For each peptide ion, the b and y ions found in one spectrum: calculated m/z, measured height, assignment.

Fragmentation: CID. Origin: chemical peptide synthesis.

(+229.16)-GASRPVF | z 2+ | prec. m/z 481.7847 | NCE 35
166.086: 7 (y(1))
265.155: 3 (y(2))
287.192: 17 (b(1))
301.185: 69 (b(4)++)
349.711: 13 (b(5)++)
358.229: 33 (b(2))
362.207: 18 (y(3))
399.245: 100 (b(6)++)
445.261: 18 (b(3))
518.309: 2 (y(4))
601.362: 27 (b(4))
605.341: 6 (y(5))
676.378: 5 (y(6))
698.415: 2 (b(5))
797.483: 1 (b(6))

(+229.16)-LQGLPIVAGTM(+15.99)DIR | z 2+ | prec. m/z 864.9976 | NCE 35
288.203: 57 (y(2))
343.254: 14 (b(1))
471.313: 29 (b(2))
528.334: 29 (b(3))
641.418: 100 (b(4))
851.555: 14 (b(6))
950.624: 29 (b(7))
1021.661: 14 (b(8))
1088.577: 86 (y(10))
1258.682: 14 (y(12))
1441.792: 57 (b(12))

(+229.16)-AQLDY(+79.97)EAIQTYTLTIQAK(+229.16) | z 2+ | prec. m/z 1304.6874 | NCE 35
376.276: 12 (y(1))
429.266: 10 (b(2))
447.313: 15 (y(2))
542.350: 10 (b(3))
575.371: 37 (y(3))
657.377: 54 (b(4))
688.456: 22 (y(4))
698.406: 7 (y(10)++)
789.503: 47 (y(5))
790.466: 22 (y(12)++)
854.988: 7 (y(13)++)
900.407: 15 (b(5))
902.587: 30 (y(6))
976.503: 10 (y(14)++)
1003.635: 49 (y(7))
1029.449: 37 (b(6))
1034.016: 10 (y(15)++)
1090.558: 13 (y(16)++)
1100.486: 62 (b(7))
1154.587: 19 (y(17)++)
1166.698: 47 (y(8))
1213.570: 100 (b(8))
1267.746: 73 (y(9))
1341.629: 39 (b(9))
1395.804: 61 (y(10))
1442.677: 7 (b(10))
1508.889: 30 (y(11))
1579.926: 27 (y(12))
1605.740: 13 (b(11))
1706.788: 3 (b(12))
1708.968: 7 (y(13))
1819.872: 8 (b(13))
1920.919: 2 (b(14))
1951.998: 23 (y(14))

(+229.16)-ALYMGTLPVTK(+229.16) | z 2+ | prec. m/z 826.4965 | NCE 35
301.207: 12 (b(1))
376.276: 10 (y(1))
414.291: 20 (b(2))
477.323: 18 (y(2))
576.392: 5 (y(3))
577.355: 35 (b(3))
673.445: 100 (y(4))
708.395: 26 (b(4))
765.417: 11 (b(5))
786.529: 18 (y(5))
866.464: 31 (b(6))
887.576: 9 (y(6))
944.598: 38 (y(7))
979.548: 46 (b(7))
1075.638: 28 (y(8))
1076.601: 12 (b(8))
1175.670: 7 (b(9))
1238.702: 20 (y(9))
1276.717: 4 (b(10))
1351.786: 10 (y(10))

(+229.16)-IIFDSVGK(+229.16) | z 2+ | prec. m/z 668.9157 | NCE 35
343.254: 32 (b(1))
376.276: 6 (y(1))
433.297: 29 (y(2))
456.338: 24 (b(2))
532.366: 8 (y(3))
603.407: 12 (b(3))
619.398: 100 (y(4))
718.434: 86 (b(4))
734.425: 17 (y(5))
805.466: 12 (b(5))
881.493: 34 (y(6))
904.534: 11 (b(6))
961.556: 4 (b(7))
994.577: 37 (y(7))

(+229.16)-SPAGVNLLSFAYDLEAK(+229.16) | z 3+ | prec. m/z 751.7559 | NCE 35
317.202: 12 (b(1))
345.223: 1 (y(4)++)
376.276: 100 (y(1))
414.255: 1 (b(2))
447.313: 88 (y(2))
484.269: 2 (y(6)++)
485.292: 6 (b(3))
542.314: 2 (b(4))
576.355: 49 (y(3))
593.321: 12 (y(8)++)
636.837: 11 (y(9)++)
641.382: 17 (b(5))
689.440: 19 (y(4))
693.379: 5 (y(10)++)
755.425: 2 (b(6))
804.466: 22 (y(5))
806.943: 2 (y(12)++)
856.477: 1 (y(13)++)
868.509: 8 (b(7))
884.988: 3 (y(14)++)
920.506: 2 (y(15)++)
967.530: 25 (y(6))
969.033: 10 (y(16)++)
981.593: 29 (b(8))
1038.567: 9 (y(7))
1068.625: 11 (b(9))
1185.635: 4 (y(8))
1215.693: 10 (b(10))
1272.667: 4 (y(9))
1286.731: 7 (b(11))
1449.794: 4 (b(12))
1564.821: 3 (b(13))

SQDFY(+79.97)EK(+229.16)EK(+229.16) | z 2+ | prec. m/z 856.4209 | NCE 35
331.125: 2 (b(3))
376.276: 13 (y(1))
496.313: 3 (y(4)++)
505.318: 5 (y(2))
617.828: 8 (y(5)++)
691.362: 100 (y(6)++)
721.223: 2 (b(5))
748.876: 30 (y(7)++)
862.576: 6 (y(3))
991.619: 5 (y(4))
1207.523: 4 (b(7))
1234.648: 2 (y(5))
1336.566: 14 (b(8))
1496.744: 1 (y(7))

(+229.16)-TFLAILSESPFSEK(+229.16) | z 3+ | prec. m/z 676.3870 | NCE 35
331.218: 1 (b(1))
370.213: 3 (y(4)++)
376.276: 52 (y(1))
418.739: 91 (y(5)++)
462.255: 47 (y(6)++)
478.286: 3 (b(2))
505.318: 31 (y(2))
526.777: 3 (y(7)++)
570.293: 14 (y(8)++)
591.370: 5 (b(3))
592.350: 35 (y(3))
626.835: 6 (y(9)++)
662.407: 34 (b(4))
739.419: 14 (y(4))
775.492: 35 (b(5))
836.472: 100 (y(5))
888.576: 30 (b(6))
923.504: 36 (y(6))
975.608: 8 (b(7))
1052.546: 5 (y(7))
1104.650: 17 (b(8))
1139.578: 4 (y(8))
1191.682: 31 (b(9))

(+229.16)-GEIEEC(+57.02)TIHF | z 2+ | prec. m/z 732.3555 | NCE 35
303.145: 32 (y(2))
416.229: 5 (y(3))
517.277: 1 (y(4))
529.318: 6 (b(3))
649.816: 100 (b(9)++)
658.361: 29 (b(4))
677.308: 8 (y(5))
787.404: 13 (b(5))
806.350: 4 (y(6))
935.393: 2 (y(7))
947.434: 7 (b(6))
1048.482: 30 (b(7))
1161.566: 92 (b(8))

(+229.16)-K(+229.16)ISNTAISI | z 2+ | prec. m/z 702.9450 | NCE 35
451.297: 3 (b(4)++)
501.821: 8 (b(5)++)
537.340: 54 (b(6)++)
587.428: 3 (b(1))
593.882: 100 (b(7)++)
637.398: 46 (b(8)++)
901.587: 1 (b(4))
1002.635: 1 (b(5))
1073.672: 4 (b(6))
1186.756: 2 (b(7))

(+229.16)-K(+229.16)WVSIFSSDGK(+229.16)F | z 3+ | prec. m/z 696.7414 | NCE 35
294.218: 10 (b(1)++)
387.257: 24 (b(2)++)
436.792: 49 (b(3)++)
480.308: 58 (b(4)++)
508.766: 1 (y(7)++)
523.344: 29 (y(2))
536.850: 52 (b(5)++)
565.308: 5 (y(8)++)
580.366: 81 (y(3))
587.428: 11 (b(1))
608.824: 2 (y(9)++)
610.384: 49 (b(6)++)
653.900: 52 (b(7)++)
754.929: 100 (b(9)++)
773.507: 4 (b(2))
782.425: 34 (y(5))
783.440: 22 (b(10)++)
869.457: 58 (y(6))
872.576: 8 (b(3))
959.608: 8 (b(4))
962.069: 1 (b(11)++)
1016.525: 37 (y(7))
1072.692: 9 (b(5))
1129.609: 7 (y(8))
1216.641: 17 (y(9))
1219.760: 3 (b(6))
1306.792: 1 (b(7))
1315.710: 2 (y(10))
1501.789: 2 (y(11))
1508.851: 2 (b(9))

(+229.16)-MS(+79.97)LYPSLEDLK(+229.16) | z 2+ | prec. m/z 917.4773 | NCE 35
361.211: 6 (b(1))
376.276: 11 (y(1))
467.276: 1 (y(6)++)
489.360: 41 (y(2))
515.803: 4 (y(7)++)
528.209: 5 (b(2))
604.387: 9 (y(3))
641.293: 3 (b(3))
733.429: 8 (y(4))
804.356: 61 (b(4))
846.513: 6 (y(5))
901.409: 2 (b(5))
933.545: 4 (y(6))
1030.598: 100 (y(7))
1193.661: 28 (y(8))
1230.568: 5 (b(8))
1306.746: 20 (y(9))
1345.595: 18 (b(9))
1458.679: 4 (b(10))
1473.744: 2 (y(10))

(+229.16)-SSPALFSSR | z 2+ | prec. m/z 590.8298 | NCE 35
175.119: 10 (y(1))
248.629: 6 (y(4)++)
262.151: 6 (y(2))
317.202: 31 (b(1))
349.183: 10 (y(3))
389.216: 3 (y(7)++)
404.234: 45 (b(2))
496.251: 12 (y(4))
501.287: 3 (b(3))
572.324: 58 (b(4))
609.336: 6 (y(5))
680.373: 4 (y(6))
685.408: 100 (b(5))
777.425: 72 (y(7))
832.477: 63 (b(6))
864.457: 40 (y(8))
919.509: 27 (b(7))
1006.541: 26 (b(8))

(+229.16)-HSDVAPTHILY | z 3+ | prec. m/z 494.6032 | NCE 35
182.081: 12 (y(1))
227.634: 3 (b(2)++)
285.148: 28 (b(3)++)
295.165: 12 (y(2))
334.682: 82 (b(4)++)
367.229: 6 (b(1))
370.200: 100 (b(5)++)
372.208: 38 (y(6)++)
408.249: 16 (y(3))
418.727: 1 (b(6)++)
454.261: 2 (b(2))
457.261: 2 (y(8)++)
537.780: 36 (b(8)++)
545.308: 1 (y(4))
558.290: 1 (y(10)++)
569.288: 16 (b(3))
594.322: 34 (b(9)++)
650.864: 72 (b(10)++)
668.357: 14 (b(4))
739.394: 19 (b(5))
743.409: 68 (y(6))
814.446: 14 (y(7))
913.514: 3 (y(8))